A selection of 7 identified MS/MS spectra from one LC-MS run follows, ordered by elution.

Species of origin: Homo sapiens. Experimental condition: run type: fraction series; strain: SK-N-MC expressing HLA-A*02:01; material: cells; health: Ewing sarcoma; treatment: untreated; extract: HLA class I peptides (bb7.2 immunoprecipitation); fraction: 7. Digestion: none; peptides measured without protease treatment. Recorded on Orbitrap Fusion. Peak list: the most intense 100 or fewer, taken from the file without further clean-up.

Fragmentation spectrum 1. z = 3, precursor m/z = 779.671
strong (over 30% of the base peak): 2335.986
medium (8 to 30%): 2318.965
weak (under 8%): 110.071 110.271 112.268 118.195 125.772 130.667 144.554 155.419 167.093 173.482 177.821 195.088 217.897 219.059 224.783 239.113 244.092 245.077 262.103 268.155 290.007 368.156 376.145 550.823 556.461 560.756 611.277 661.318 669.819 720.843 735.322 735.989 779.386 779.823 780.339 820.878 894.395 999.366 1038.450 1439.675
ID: THETGTTHTATTVTSNM[Oxidation]SSNQD (prob. 0.90)
Elemental formula: C90H145N29O42S
Calculated monoisotopic mass: 2335.9823 Da
Intensity explained: 16%
Source protein: Host cell factor 1 (HCFC1, P51610)
Taxon: Homo sapiens
Precursor neutral mass: 2335.991 Da
Annotation:
- Imm-H, 110.071
- b2, 239.113
- y2-H2O, 244.092
- y2-NH3, 245.077
- y2, 262.103
- b3, 368.156
- y3, 376.145
- b11-H2O++, 560.756
- b12-H2O++, 611.277
- b13++, 669.819
- b16++, 820.878
- b17++, 894.395
- y9, 999.366
- b20++, 1038.450
- b14, 1439.675

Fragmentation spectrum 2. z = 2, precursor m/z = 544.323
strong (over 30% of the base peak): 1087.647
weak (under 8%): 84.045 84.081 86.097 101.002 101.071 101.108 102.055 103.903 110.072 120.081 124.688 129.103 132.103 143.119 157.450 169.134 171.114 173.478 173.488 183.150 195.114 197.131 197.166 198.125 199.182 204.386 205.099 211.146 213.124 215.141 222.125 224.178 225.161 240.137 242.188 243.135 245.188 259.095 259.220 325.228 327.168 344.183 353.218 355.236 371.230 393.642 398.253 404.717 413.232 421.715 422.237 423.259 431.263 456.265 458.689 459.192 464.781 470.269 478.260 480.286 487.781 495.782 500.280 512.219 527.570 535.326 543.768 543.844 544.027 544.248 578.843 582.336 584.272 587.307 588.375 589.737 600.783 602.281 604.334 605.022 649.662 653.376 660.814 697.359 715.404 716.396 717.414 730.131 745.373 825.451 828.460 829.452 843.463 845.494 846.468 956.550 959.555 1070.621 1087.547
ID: KLEESKQLL (prob. 0.90)
Elemental formula: C48H86N12O16
Calculated monoisotopic mass: 1086.6285 Da
Intensity explained: 17%
Source protein: Spindle assembly abnormal protein 6 homolog (SASS6, Q6UVJ0)
Taxon: Homo sapiens
Precursor neutral mass: 1086.631 Da
Annotation:
- Imm-E-H2O, 84.045
- Imm-K-NH3, 84.081
- Imm-L/I, 86.097
- Imm-Q, 101.071
- a1, 101.108
- Imm-E, 102.055
- y1, 132.103
- b2-H2O, 224.178
- b2-NH3, 225.161
- b2, 242.188
- y2, 245.188
- b3-H2O, 353.218
- y3-H2O, 355.236
- b3, 371.230
- b7-H2O++, 413.232
- b7++, 422.237
- b8-NH3++, 470.269
- b4, 500.280
- precursor-H2O++, 535.326
- b5, 587.307
- y5, 588.375
- b6, 715.404
- y6, 717.414
- b7-H2O, 825.451
- y7-H2O, 828.460
- b7, 843.463
- y7, 846.468
- b8, 956.550
- y8, 959.555

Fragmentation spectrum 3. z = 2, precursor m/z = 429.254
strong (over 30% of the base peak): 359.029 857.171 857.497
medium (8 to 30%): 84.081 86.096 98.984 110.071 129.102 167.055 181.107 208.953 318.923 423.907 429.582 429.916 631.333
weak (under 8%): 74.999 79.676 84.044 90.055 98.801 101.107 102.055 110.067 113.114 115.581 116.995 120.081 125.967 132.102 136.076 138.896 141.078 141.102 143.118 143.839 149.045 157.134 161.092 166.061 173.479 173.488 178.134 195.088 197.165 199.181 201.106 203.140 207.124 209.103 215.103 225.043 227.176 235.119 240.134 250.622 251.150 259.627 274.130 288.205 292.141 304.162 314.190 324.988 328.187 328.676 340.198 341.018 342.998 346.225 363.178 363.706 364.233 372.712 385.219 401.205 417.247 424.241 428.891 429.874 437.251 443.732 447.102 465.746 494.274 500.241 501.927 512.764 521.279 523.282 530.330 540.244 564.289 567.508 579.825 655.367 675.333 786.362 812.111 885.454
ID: LLHGPHAL (prob. 0.99)
Elemental formula: C40H64N12O9
Calculated monoisotopic mass: 856.4919 Da
Intensity explained: 34%
Source protein: Transcription factor AP-2-alpha (TFAP2A, P05549)
Taxon: Homo sapiens
Precursor neutral mass: 856.493 Da
Annotation:
- Imm-L/I, 86.096
- Imm-H, 110.071
- y1, 132.102
- a2, 199.181
- y2, 203.140
- b2, 227.176
- b6++, 328.187
- y3, 340.198
- b3-H2O, 346.225
- b7++, 363.706
- b3, 364.233
- y7++, 372.712
- y4, 437.251
- y5, 494.274
- y6, 631.333
- b6, 655.367
- precursor, 857.497

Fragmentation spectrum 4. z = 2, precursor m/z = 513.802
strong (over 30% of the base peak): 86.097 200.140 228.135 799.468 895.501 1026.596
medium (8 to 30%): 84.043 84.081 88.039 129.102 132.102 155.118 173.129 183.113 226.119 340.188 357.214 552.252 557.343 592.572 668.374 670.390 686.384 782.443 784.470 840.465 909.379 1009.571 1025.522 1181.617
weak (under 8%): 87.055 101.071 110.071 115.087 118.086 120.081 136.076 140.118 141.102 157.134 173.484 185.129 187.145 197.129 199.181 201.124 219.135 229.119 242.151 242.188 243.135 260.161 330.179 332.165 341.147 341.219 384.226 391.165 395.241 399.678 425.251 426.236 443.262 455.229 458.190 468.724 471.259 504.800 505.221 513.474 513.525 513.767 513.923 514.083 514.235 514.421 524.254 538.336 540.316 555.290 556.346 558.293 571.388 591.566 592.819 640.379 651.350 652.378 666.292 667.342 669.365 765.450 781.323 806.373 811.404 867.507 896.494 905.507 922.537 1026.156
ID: NILKSNPQL (prob. 0.99)
Elemental formula: C45H79N13O14
Calculated monoisotopic mass: 1025.5869 Da
Intensity explained: 63%
Source protein: CREB-binding protein (CREBBP, Q92793)
Taxon: Homo sapiens
Precursor neutral mass: 1025.589 Da
Annotation:
- Imm-Q-NH3, 84.043
- Imm-K-NH3, 84.081
- Imm-L/I, 86.097
- a1, 87.055
- Imm-Q, 101.071
- y1, 132.102
- a2, 200.140
- int(PQ), 226.119
- b2, 228.135
- y2-H2O, 242.151
- int(LK), 242.188
- y2-NH3, 243.135
- y2, 260.161
- int(KSN), 330.179
- y3-NH3, 340.188
- b3, 341.219
- y3, 357.214
- b7++, 384.226
- int(LKSN), 443.262
- y4, 471.259
- precursor-H2O++, 504.800
- b5-H2O, 538.336
- b5, 556.346
- y5, 558.293
- b6-H2O, 652.378
- y6-H2O, 668.374
- y6-NH3, 669.365
- b6, 670.390
- y6, 686.384
- y7-NH3, 782.443
- y7, 799.468
- a8, 867.507
- b8, 895.501
- precursor, 1026.596
Likely co-fragmented peptide: ALM[Oxidation]GYNDQV (2+, m/z 513.73): y1 118.086, b2 185.129, b3 332.165, b5 552.252, b6 666.292, b7 781.323, b8 909.379

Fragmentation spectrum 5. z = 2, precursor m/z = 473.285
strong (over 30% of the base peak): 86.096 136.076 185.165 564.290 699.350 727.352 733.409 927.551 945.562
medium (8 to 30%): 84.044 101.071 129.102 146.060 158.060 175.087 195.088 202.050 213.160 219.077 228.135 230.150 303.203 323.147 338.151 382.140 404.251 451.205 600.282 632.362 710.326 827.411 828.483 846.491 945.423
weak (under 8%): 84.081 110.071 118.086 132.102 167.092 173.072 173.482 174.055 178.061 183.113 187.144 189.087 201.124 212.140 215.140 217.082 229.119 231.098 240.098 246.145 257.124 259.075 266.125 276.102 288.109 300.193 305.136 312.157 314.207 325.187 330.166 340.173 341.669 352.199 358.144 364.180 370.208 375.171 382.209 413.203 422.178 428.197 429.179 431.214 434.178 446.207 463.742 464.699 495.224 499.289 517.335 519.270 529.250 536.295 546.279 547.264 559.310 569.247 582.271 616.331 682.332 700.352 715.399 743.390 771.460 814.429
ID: VTIDTLKGV (prob. 0.90)
Elemental formula: C42H76N10O14
Calculated monoisotopic mass: 944.5542 Da
Intensity explained: 20%
Source protein: Melanotransferrin (MELTF, P08582)
Taxon: Homo sapiens
Precursor neutral mass: 944.555 Da
Annotation:
- Imm-K-NH3, 84.081
- Imm-L/I, 86.096
- y1, 118.086
- b2-H2O, 183.113
- b2, 201.124
- y3, 303.203
- b3, 314.207
- y5, 517.335
- y6, 632.362
- b7, 771.460
- b8, 828.483
- y8, 846.491
- precursor, 945.562

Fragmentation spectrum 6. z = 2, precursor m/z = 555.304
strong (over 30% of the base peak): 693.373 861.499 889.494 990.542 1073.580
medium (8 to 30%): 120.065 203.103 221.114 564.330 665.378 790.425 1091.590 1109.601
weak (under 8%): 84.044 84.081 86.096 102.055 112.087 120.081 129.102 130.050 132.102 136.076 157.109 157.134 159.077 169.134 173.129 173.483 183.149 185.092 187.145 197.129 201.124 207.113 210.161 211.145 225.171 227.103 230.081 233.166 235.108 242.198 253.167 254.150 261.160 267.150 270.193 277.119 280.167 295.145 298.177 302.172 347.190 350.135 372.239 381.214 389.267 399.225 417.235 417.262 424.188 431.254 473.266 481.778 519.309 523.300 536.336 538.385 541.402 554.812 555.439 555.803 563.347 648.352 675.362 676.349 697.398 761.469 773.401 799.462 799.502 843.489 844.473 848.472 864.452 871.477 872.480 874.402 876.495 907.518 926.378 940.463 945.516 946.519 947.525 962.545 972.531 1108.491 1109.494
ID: RLFFEPVTT (prob. 0.99)
Elemental formula: C53H80N12O14
Calculated monoisotopic mass: 1108.5917 Da
Intensity explained: 78%
Source protein: LON peptidase N-terminal domain and RING finger protein 1 (LONRF1, Q17RB8)
Taxon: Homo sapiens
Precursor neutral mass: 1108.593 Da
Annotation:
- Imm-E-H2O, 84.044
- Imm-L/I, 86.096
- y1-H2O, 102.055
- Imm-R-NH3, 112.087
- y1, 120.065
- Imm-F, 120.081
- int(PV-CO), 169.134
- int(VT-CO), 173.129
- int(PV), 197.129
- int(VT), 201.124
- y2-H2O, 203.103
- y2, 221.114
- int(EP), 227.103
- int(LF-CO), 233.166
- a2, 242.198
- b2-NH3, 253.167
- int(LF), 261.160
- int(FF-CO), 267.150
- b2, 270.193
- int(FE), 277.119
- int(PVT-H2O), 280.167
- int(FF), 295.145
- int(PVT), 298.177
- y3-H2O, 302.172
- b5++, 347.190
- a3, 389.267
- y4-H2O, 399.225
- y4, 417.235
- b3, 417.262
- int(FFE), 424.188
- a4, 536.336
- b4, 564.330
- a5, 665.378
- b5-H2O, 675.362
- b5-NH3, 676.349
- b5, 693.373
- b6-NH3, 773.401
- b6, 790.425
- a7, 861.499
- b7-H2O, 871.477
- b7-H2O 13C, 872.480
- b7, 889.494
- a8, 962.545
- b8-H2O, 972.531
- b8, 990.542
- precursor, 1109.601

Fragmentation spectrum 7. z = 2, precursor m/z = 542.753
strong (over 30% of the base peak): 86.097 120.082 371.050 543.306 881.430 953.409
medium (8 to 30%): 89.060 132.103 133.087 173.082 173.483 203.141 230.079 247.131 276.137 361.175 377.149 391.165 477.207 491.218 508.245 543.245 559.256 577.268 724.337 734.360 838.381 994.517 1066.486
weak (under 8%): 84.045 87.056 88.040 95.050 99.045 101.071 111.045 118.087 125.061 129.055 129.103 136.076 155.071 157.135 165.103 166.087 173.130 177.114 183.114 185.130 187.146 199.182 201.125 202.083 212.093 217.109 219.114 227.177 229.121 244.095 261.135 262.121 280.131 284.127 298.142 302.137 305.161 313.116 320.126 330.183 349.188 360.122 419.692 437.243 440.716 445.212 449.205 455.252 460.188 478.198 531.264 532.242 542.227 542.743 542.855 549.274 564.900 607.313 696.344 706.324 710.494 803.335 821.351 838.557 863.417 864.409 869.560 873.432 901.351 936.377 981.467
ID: FQDSVFNDL (prob. 0.99)
Elemental formula: C49H69N11O17
Calculated monoisotopic mass: 1083.4873 Da
Intensity explained: 47%
Source protein: Protein ECT2 (ECT2, Q9H8V3)
Taxon: Homo sapiens
Precursor neutral mass: 1083.491 Da
Annotation:
- Imm-Q-NH3, 84.045
- Imm-L/I, 86.097
- Imm-N, 87.056
- Imm-D, 88.040
- Imm-Q, 101.071
- Imm-F, 120.082
- y1, 132.103
- int(ND-CO), 202.083
- y2-H2O, 229.121
- int(ND), 230.079
- int(QD), 244.095
- y2, 247.131
- int(FN), 262.121
- b2, 276.137
- int(DSV-H2O), 284.127
- int(DSV), 302.137
- y3, 361.175
- int(FND), 377.149
- b3, 391.165
- int(DSVF), 449.205
- b4-H2O, 460.188
- b4, 478.198
- y4-NH3, 491.218
- y4, 508.245
- a5, 549.274
- b5-H2O, 559.256
- b5, 577.268
- y5, 607.313
- a6, 696.344
- b6-H2O, 706.324
- b6, 724.337
- b7-NH3, 821.351
- b7, 838.381
- b8-NH3, 936.377
- b8, 953.409